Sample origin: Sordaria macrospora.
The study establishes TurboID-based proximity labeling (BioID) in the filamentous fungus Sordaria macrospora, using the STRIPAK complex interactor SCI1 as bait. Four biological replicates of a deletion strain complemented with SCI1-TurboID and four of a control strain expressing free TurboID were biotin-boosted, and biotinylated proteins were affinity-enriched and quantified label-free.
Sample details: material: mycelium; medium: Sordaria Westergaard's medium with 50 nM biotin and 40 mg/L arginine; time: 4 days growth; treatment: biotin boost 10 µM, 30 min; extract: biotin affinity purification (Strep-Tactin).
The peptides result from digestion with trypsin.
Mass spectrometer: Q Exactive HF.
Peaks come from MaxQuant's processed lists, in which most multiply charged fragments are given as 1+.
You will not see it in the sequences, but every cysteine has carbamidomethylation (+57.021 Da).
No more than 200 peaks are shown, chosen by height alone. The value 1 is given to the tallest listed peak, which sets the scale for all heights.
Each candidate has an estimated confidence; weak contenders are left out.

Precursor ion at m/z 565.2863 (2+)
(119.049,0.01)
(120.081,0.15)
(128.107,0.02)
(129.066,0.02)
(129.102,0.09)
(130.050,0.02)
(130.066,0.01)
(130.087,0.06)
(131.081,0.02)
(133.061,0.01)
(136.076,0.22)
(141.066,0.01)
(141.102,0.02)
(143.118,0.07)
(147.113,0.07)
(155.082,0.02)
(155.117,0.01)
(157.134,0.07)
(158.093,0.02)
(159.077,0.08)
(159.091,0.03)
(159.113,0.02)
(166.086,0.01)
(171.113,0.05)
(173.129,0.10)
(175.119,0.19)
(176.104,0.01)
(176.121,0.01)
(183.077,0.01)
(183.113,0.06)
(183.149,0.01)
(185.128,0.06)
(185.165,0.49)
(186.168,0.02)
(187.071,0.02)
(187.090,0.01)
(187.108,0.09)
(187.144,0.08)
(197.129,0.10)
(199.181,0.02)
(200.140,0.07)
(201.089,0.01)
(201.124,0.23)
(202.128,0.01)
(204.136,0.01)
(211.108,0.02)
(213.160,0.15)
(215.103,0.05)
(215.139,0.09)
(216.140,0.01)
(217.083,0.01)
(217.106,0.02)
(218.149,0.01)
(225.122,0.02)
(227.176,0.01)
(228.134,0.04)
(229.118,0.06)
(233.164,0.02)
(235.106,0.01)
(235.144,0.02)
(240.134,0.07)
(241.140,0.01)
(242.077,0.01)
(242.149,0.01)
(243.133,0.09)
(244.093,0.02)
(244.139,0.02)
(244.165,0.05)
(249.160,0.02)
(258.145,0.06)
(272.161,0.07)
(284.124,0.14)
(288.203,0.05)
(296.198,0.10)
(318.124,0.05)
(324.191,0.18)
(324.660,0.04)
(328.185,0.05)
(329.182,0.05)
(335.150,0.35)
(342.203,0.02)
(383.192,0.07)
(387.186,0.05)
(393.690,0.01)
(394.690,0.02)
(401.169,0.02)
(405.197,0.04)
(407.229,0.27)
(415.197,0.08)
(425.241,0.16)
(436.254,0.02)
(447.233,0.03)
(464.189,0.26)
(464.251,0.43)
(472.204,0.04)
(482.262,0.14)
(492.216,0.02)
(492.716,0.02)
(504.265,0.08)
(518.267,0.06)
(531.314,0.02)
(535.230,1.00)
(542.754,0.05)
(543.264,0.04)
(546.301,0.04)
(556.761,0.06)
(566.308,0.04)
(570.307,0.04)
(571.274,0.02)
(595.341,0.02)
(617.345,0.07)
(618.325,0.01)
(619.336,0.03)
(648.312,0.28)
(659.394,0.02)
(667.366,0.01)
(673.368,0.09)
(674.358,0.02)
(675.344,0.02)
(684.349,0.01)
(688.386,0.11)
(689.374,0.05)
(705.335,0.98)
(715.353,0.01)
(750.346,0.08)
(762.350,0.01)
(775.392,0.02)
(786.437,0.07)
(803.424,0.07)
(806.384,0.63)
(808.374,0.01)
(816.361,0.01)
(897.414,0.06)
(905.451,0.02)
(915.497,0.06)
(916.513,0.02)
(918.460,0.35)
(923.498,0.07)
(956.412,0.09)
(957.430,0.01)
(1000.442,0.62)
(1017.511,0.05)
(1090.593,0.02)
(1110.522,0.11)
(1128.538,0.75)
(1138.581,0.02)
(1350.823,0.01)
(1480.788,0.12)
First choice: (pyro)-QIVTGLAECR
Est. probability: 99%
Modified residues: cyclisation to pyroglutamate on the N-terminus
Chemical formula: C47H80N14O16S
Theoretical neutral mass: 1128.5597 Da
Error: -1.5 ppm
Backbone bonds with an ion: 8 of 9
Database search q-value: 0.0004
Protein match: 3-ketoacyl-CoA thiolase (SMACR_07268, A0A8S8ZS70)
Species: Sordaria macrospora
Neutral mass: 1128.558 Da
Order not shown by the fragments: Q1-I2
Identified fragments:
| m/z | ion |
|---|---|
| 131.081 | int TG-CO |
| 141.066 | int TG-H2O |
| 143.118 | int GL-CO |
| 157.134 | int LA-CO |
| 158.093 | y1-NH3 |
| 159.077 | int TG |
| 171.113 | int GL |
| 173.129 | int VT-CO |
| 175.119 | y1 |
| 176.121 | y1 M+1 |
| 183.077 | int AE-H2O |
| 183.113 | int VT-H2O |
| 185.128 | int LA |
| 185.165 | int IV-CO |
| 186.168 | int IV-CO M+1 |
| 197.129 | a2 |
| 201.089 | int AE |
| 201.124 | int VT |
| 202.128 | int VT M+1 |
| 213.160 | int IV |
| 225.122 | b2 |
| 240.134 | int VTG-H2O |
| 241.140 | int VTG-H2O M+1 |
| 242.149 | int GLA |
| 258.145 | int VTG |
| 272.161 | int TGL |
| 296.198 | a3 |
| 318.124 | y2-NH3 |
| 324.191 | b3 |
| 324.660 | y5++ |
| 335.150 | y2 |
| 394.690 | y7-H2O++ |
| 407.229 | b4-H2O |
| 425.241 | b4 |
| 464.189 | y3 |
| 464.251 | b5-H2O |
| 482.262 | b5 |
| 535.230 | y4 |
| 595.341 | b6 |
| 648.312 | y5 |
| 705.335 | y6 |
| 806.384 | y7 |
| 905.451 | y8 |